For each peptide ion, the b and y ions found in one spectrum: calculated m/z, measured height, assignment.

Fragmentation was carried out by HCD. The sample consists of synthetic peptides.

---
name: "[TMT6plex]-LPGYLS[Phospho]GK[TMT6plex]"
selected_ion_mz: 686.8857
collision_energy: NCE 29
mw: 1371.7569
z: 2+
peak_mz: [343.254, 376.276, 433.297, 440.307, 497.328, 515.762, 600.296, 660.392, 773.476, 1030.517]
intensity: [100.0, 5.0, 24.0, 1.0, 3.0, 11.0, 2.0, 5.0, 2.0, 12.0]
annotation: ["b1", "y1", "y2", "b2", "b3", "y7 2+", "y3", "b4", "b5", "y7"]

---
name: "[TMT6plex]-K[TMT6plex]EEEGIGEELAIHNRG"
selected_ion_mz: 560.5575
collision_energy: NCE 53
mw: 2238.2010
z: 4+
peak_mz: [232.140, 242.125, 294.218, 298.667, 346.183, 358.739, 423.260, 483.242, 487.782, 516.292, 572.834, 587.428, 596.326, 601.345, 665.866, 667.363, 730.388, 780.448, 845.513, 909.490, 974.556, 1031.577, 1201.683]
intensity: [15.0, 30.0, 9.0, 1.0, 45.0, 25.0, 41.0, 52.0, 60.0, 100.0, 15.0, 7.0, 17.0, 26.0, 9.0, 18.0, 2.0, 3.0, 4.0, 1.0, 4.0, 9.0, 2.0]
annotation: ["y2", "y4 2+", "b1 2+", "y5 2+", "y3", "b2 2+", "b3 2+", "y4", "b4 2+", "b5 2+", "b6 2+", "b1", "y5", "b7 2+", "b8 2+", "y6", "b9 2+", "y7", "b3", "y8", "b4", "b5", "b7"]

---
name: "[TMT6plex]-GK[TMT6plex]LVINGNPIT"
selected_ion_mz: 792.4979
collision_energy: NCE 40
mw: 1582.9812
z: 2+
peak_mz: [233.150, 287.192, 330.202, 485.347, 542.368, 570.879, 627.900, 644.450, 676.427, 757.534, 856.602, 969.686, 1083.729, 1140.750, 1254.793]
intensity: [7.0, 2.0, 12.0, 27.0, 41.0, 48.0, 100.0, 18.0, 6.0, 21.0, 20.0, 7.0, 7.0, 4.0, 12.0]
annotation: ["y2", "b1", "y3", "b5 2+", "b6 2+", "b7 2+", "b8 2+", "b2", "b9 2+", "b3", "b4", "b5", "b6", "b7", "b8"]